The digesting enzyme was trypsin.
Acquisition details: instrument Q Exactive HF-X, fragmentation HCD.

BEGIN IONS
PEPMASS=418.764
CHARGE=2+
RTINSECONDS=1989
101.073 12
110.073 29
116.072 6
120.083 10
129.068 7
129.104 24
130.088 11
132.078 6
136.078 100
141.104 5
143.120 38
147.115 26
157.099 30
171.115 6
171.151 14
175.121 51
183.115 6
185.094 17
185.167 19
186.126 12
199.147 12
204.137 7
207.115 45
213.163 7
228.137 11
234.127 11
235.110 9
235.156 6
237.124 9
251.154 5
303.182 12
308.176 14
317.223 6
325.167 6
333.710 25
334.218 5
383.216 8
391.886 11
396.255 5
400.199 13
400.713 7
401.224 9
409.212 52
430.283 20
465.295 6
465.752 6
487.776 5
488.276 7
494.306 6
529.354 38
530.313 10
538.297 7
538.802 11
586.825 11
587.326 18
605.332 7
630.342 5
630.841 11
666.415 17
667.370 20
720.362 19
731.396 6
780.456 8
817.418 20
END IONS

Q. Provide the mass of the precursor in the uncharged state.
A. 835.513 Da, calculated as (m/z − 1.00728) × 2.

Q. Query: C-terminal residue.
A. The residue is arginine (R).

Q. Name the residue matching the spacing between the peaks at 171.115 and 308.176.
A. A residue mass of 137.059, that of histidine (H), matches the observed gap of 137.061.

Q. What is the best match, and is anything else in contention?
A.
  [+57.0215]-IHVAAIR	highly likely

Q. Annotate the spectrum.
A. imm H 110.073 | a1 143.120 | b1 171.115 | y1 175.121 | b2 308.176 | y6^2+ 333.710 | y4 430.283 | y5 529.354 | y6 666.415

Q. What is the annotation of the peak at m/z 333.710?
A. mz=333.710; ion=y6^2+; description=the last 6 residues (HVAAIR), charge 2+